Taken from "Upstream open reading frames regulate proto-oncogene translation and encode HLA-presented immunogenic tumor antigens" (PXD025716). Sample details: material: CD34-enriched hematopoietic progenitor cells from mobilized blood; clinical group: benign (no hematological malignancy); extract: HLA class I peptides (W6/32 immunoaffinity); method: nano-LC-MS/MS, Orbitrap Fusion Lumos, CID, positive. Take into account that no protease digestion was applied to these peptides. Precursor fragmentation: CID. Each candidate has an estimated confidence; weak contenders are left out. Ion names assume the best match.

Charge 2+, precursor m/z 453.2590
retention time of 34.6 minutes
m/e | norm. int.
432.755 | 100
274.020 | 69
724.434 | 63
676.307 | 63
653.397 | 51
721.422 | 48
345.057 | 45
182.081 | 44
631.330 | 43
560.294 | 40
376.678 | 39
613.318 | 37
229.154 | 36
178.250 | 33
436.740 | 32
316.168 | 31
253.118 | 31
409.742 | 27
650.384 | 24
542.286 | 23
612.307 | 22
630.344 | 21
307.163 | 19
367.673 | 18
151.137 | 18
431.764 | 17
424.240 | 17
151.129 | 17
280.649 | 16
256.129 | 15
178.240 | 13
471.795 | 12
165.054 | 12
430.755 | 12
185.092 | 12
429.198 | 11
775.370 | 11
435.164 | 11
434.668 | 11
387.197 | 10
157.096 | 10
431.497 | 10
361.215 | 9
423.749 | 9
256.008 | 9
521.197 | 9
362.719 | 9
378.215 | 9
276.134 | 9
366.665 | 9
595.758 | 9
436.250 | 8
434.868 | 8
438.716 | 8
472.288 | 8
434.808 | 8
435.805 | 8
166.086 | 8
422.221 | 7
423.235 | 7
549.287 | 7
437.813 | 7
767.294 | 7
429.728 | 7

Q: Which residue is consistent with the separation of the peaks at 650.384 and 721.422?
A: The gap is 71.038, which matches alanine (A), residue mass 71.037.

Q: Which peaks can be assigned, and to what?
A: 182.081 (y(1)) | 253.118 (y(2)) | 650.384 (y(6)) | 721.422 (y(7)) | 361.215 (y(7)++) | 409.742 (y(8)++) | 185.092 (b(2)) | 256.129 (b(3)) | 653.397 (b(7)) | 724.434 (b(8)) | 362.719 (b(8)++) | 423.235 (b(5)-H2O) | 157.096 (a(2))

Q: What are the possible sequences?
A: SPAGKLVAY
Reliability: 99%